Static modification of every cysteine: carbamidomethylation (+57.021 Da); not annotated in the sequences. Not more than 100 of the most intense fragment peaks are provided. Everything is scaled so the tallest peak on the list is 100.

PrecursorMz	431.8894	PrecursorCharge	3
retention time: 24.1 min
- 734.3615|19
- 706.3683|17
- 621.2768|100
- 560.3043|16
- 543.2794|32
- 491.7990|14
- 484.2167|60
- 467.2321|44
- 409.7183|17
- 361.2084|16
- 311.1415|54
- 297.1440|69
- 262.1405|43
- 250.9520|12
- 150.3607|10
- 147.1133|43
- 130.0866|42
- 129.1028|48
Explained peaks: y1 +K 147.1133, y2 +D 262.1405, y3 +V 361.2084, y5 +QA 560.3043, b4 484.2167, b5 +H 621.2768, b5++ 311.1415, b6 +I 734.3615, b8++ +QA 467.2321, y1-H2O 129.1028, y1-NH3 130.0866, y5-NH3 543.2794, a6 706.3683
Candidates, best first:
1) DRPDHIQAVDK	0.99
PTMs: none
Calculated mass: 1292.6473 Da
Precursor mass error: -0.7 ppm
Share of listed intensity explained: 81%
Backbone bonds with an ion: 6 of 10
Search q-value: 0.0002
From protein: protein O-GlcNAc transferase (LOC113498372, A0A7E5W1N0)
Residues: 1053-1063
Observed mass: 1292.646 Da

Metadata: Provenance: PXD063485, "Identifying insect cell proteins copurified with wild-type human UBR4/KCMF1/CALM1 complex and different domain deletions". Sample: Trichoplusia ni. Sample conditions: strain: High Five cells; material: purified recombinant human UBR4/KCMF1/CALM1 complex with copurified insect proteins; extract: HisTrap affinity and size-exclusion purification. The proteins had been digested by Asp-N. Spectra were acquired by HCD fragmentation; the instrument was Orbitrap Exploris 480.